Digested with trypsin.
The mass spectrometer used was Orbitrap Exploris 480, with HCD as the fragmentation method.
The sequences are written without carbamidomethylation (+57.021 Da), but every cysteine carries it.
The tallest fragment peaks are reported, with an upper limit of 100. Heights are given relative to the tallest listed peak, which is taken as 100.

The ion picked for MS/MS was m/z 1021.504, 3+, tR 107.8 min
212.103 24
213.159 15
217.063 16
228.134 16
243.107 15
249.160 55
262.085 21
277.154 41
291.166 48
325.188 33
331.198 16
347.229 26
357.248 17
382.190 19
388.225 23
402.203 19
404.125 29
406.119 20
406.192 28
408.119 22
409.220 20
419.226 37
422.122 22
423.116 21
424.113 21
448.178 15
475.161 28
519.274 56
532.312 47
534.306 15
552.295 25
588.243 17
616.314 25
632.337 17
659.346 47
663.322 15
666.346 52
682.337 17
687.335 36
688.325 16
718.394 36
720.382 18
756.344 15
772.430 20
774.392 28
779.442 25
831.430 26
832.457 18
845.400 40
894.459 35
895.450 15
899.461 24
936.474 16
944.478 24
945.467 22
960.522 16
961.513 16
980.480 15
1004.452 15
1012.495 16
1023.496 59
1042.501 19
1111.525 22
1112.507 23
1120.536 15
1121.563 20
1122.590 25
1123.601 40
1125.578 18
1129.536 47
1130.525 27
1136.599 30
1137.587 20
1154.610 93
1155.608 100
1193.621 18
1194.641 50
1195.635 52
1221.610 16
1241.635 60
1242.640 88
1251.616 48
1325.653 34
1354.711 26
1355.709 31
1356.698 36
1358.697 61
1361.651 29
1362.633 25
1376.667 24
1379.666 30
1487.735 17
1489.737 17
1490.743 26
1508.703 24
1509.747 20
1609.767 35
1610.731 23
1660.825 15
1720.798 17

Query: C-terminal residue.
Lysine, K.

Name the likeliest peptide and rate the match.
KNIEMASGPNSPVQTEQDIEDIFGDSLK, strong, 90%

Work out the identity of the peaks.
347.229 is y3, 519.274 is y5, 666.346 is y6, 779.442 is y7, 894.459 is y8, 1023.496 is y9, 1136.599 is y10, 1251.616 is y11, 1379.666 is y12, 1508.703 is y13, 1609.767 is y14, 616.314 is b5, 774.392 is b7, 1042.501 is b10, 1129.536 is b11, 1325.653 is b13, 663.322 is b13^2, 1361.651 is y12-18, 1362.633 is y12-17, 1720.798 is y15-17, 1111.525 is b11-18, 1112.507 is b11-17, 325.188 is internal PVQ

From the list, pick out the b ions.
b5, b7, b10, b11 and b13.

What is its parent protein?
Egg-specific protein (693022, Q17219), residues 132 to 159.